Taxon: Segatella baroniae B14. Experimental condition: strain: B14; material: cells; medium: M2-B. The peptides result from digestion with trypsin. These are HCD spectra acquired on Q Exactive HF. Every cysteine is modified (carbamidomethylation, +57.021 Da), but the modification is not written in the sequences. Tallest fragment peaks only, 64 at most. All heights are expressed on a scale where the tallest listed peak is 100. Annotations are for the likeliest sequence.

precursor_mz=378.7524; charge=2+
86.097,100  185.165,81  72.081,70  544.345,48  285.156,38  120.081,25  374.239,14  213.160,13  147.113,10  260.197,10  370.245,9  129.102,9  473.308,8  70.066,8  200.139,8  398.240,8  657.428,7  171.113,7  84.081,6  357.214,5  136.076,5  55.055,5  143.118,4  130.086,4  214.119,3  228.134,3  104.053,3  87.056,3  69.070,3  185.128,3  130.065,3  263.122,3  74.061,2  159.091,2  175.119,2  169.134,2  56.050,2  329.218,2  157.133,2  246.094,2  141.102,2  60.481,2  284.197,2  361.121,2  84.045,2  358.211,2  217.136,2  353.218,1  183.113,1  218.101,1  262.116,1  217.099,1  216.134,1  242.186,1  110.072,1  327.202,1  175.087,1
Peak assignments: y1 +K 147.113; y2 +I 260.197; y3 +N 374.239; y4 +V 473.308; y5 +A 544.345; y6 +I 657.428; y6++ 329.218; b2 +VI 213.160; b3 +A 284.197; y1-H2O 129.102; y1-NH3 130.086; y2-H2O 242.186; y3-NH3 357.214; a2 185.165; int(AV-CO) 143.118; int(IA-CO) 157.133; int(AV) 171.113; int(IA) 185.128; int(NI-CO) 200.139; int(VN) 214.119; int(NI) 228.134; int(AVN) 285.156; int(VNI) 327.202; int(IAVN) 398.240; Imm-V 72.081; Imm-K-NH3 84.081; Imm-L/I 86.097; Imm-N 87.056
Leading candidate: VIAVNIK
Estimated confidence: 65%
Lower-ranked matches: VIAVNLK [35%]
The I/L forms fit the peaks equally well.
Observed mass: 755.490 Da